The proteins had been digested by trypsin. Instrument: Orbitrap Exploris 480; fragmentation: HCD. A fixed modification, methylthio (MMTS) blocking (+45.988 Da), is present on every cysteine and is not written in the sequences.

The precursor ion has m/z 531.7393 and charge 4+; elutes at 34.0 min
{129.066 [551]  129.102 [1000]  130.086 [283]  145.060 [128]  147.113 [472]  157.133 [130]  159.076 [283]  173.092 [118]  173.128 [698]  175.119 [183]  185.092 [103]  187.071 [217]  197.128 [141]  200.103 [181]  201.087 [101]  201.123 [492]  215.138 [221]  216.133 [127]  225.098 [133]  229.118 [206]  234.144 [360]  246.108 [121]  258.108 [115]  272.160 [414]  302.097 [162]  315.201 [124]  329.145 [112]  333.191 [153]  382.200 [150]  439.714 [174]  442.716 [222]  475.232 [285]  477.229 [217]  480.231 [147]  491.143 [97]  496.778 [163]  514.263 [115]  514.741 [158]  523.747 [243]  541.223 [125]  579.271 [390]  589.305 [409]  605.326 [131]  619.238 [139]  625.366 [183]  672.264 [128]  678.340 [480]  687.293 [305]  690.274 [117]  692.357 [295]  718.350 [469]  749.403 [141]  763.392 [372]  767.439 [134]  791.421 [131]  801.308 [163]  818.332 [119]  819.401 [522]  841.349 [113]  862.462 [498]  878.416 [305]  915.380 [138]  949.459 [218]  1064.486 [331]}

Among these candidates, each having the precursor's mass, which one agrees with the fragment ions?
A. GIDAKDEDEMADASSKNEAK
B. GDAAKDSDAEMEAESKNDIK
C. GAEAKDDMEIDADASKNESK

The answer is C. The matched b and y ions number 5 for A, 3 for B and 17 for C.

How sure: 99%
Annotation: y1-H2O = 129.102, b2 = 129.066, y1 = 147.113, y7 = 763.392, y2 = 234.144, y10 = 1064.486, b7 = 687.293, y8 = 878.416, y6 = 692.357, y9²⁺ = 475.232, y1-NH3 = 130.086, y9 = 949.459, y4 = 477.229, y8²⁺ = 439.714, b8-NH3 = 801.308, internal DAD = 302.097, y7²⁺ = 382.200, y5 = 605.326, y2-H2O = 216.133, b8 = 818.332, y3-H2O²⁺ = 173.092, b3 = 258.108, b4 = 329.145, internal DDME = 491.143